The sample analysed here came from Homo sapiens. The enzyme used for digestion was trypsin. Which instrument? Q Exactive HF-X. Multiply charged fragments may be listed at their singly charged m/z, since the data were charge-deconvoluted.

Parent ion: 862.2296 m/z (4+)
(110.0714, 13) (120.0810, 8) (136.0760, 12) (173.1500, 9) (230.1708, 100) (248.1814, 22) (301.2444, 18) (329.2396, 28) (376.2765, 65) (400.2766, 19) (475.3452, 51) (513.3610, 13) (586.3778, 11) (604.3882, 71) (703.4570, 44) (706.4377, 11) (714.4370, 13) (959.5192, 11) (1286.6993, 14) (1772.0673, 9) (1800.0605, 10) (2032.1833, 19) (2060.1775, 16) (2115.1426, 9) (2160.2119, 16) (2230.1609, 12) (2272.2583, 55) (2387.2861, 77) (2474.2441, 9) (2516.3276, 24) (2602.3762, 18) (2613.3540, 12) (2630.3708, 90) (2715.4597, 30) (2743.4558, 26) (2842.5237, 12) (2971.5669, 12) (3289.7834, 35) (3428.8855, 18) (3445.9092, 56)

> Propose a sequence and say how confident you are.
[+229.1629]-VALSNMNVIDRK[+229.1629]PYPDDENLVEVK[+229.1629]
P(correct): 99%

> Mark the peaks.
immonium Y	136.0760
whole tag	230.1708
a1	301.2444
b1	329.2396
y1	376.2765
b2	400.2766
y2	475.3452
b3	513.3610
y3-H2O	586.3778
y3	604.3882
y4	703.4570
b5	714.4370
b7	959.5192
b10	1286.6993
a12	1772.0673
b12	1800.0605
a14	2032.1833
b14	2060.1775
y14	2160.2119
b16	2272.2583
b17	2387.2861
b18	2516.3276
a19	2602.3762
b19-NH3	2613.3540
b19	2630.3708
y19-NH3	2715.4597
b20	2743.4558
b21	2842.5237
b22	2971.5669
prec	3445.9092

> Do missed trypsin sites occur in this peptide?
1; cleavage was missed after R11.